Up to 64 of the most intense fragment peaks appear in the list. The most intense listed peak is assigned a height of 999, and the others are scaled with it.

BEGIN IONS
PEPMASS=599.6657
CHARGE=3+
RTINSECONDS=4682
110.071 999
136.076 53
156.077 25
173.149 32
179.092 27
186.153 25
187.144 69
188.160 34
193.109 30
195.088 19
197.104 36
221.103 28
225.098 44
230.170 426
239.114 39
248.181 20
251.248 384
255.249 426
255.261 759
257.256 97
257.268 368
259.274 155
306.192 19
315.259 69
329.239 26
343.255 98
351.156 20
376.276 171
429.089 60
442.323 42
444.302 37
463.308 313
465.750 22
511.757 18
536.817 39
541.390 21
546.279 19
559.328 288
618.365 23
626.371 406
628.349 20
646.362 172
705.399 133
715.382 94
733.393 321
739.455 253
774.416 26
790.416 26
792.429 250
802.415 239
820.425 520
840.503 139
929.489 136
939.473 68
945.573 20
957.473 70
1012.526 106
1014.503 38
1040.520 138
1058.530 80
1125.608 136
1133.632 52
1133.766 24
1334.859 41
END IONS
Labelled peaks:
mz,ion
376.276,y1
463.308,y2
626.371,y3
739.455,y4
840.503,y5
343.255,b1
444.302,b2
559.328,b3
646.362,b4
733.393,b5
820.425,b6
1058.530,b8
628.349,b4-H2O
715.382,b5-H2O
802.415,b6-H2O
939.473,b7-H2O
1040.520,b8-H2O
315.259,a1
618.365,a4
705.399,a5
792.429,a6
197.104,internal SH-CO
221.103,internal HT-H2O
225.098,internal SH
239.114,internal HT
110.071,imm H
136.076,imm Y
230.170,cleaved tag
Candidates, best first: {"[+229.1629]-ITDSSSHTLYSK[+229.1629]": "very strong"}
Modifications: a TMT 6/10/11-plex tag on the N-terminus and a TMT 6/10/11-plex tag on K12
Molecular formula: C73[13C]8H131N17[15N]2O26
Theoretical neutral mass: 1795.9722 Da
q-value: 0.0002
Neutral mass: 1795.975 Da
Residues whose order the peaks leave open: none

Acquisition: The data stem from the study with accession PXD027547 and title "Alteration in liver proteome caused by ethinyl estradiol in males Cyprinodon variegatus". The sample was obtained from Cyprinodon variegatus. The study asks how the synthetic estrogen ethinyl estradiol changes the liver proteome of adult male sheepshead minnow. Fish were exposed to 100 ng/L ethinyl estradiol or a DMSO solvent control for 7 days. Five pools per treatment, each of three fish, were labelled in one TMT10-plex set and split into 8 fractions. Experimental condition: run type: fraction series; material: liver; sex: male; TMT mix: 5 ethinyl estradiol 100 ng/L pools and 5 solvent control (DMSO) pools; time: 7 days exposure. Protease used: trypsin. Instrument of acquisition: LTQ Orbitrap Elite.